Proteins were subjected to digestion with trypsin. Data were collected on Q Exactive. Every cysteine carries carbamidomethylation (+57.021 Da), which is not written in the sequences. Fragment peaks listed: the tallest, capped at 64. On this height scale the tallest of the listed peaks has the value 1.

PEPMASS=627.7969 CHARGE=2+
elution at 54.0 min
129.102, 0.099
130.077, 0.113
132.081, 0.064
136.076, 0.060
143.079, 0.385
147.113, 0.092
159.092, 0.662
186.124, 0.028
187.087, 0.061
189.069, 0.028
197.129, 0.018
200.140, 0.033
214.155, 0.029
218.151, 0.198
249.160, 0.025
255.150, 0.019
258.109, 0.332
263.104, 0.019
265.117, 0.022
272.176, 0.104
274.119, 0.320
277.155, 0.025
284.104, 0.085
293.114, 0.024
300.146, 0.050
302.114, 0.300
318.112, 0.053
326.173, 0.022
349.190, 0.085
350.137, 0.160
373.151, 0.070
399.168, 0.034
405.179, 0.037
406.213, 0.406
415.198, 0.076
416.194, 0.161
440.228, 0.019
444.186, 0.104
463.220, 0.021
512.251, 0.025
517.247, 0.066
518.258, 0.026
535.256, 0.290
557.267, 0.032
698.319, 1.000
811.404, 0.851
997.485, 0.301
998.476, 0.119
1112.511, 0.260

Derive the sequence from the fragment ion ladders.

Given a precursor m/z of 627.7969 and a charge of 2+, the neutral mass equals 1253.579 Da.

Reading from the C-terminal end, the y series starts at water plus a proton (19.018):
y1 147.113: +128.095 = K
y2 218.151: +71.038 = A
y3 349.190: +131.039 = M
y4 406.213: +57.023 = G
y5 535.256: +129.043 = E
y6 698.319: +163.063 = Y
y7 811.404: +113.085 = L/I
y8 997.485: +186.081 = W
y9 1112.511: +115.026 = D
Remaining mass between the last y ion and MH+: 142.08 = maybe A + A

From the N-terminus, the b series, with one proton (1.007) as its origin:
b? 258.109: +257.102 = a gap consistent with A + W, or C(+57.02) + P, or E + Q
b? 444.186: +186.077 = W

The steps fix {142.08}DWLYEGMAK, where a mass stands for residues that they leave open. L stands for leucine or isoleucine, which have the same mass.

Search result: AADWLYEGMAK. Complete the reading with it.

142.08 = AA (calculated 142.074)
Peptide mass: 1253.575 Da (calculated).

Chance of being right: 99%
Labelled peaks: 147.11 (y1); 218.15 (y2); 349.19 (y3); 406.21 (y4); 535.26 (y5); 698.32 (y6); 811.40 (y7); 997.49 (y8); 1112.51 (y9); 258.11 (b3); 444.19 (b4); 129.10 (y1-H2O); 200.14 (y2-H2O); 517.25 (y5-H2O); 416.19 (a4); 189.07 (int. GM); 249.16 (int. LY-CO); 265.12 (int. YE-CO); 274.12 (int. DW-CO); 277.16 (int. LY); 293.11 (int. YE); 302.11 (int. DW); 318.11 (int. EGM); 350.14 (int. YEG); 373.15 (int. ADW); 415.20 (int. DWL); 463.22 (int. LYEG); 136.08 (imm(Y)); 159.09 (imm(W))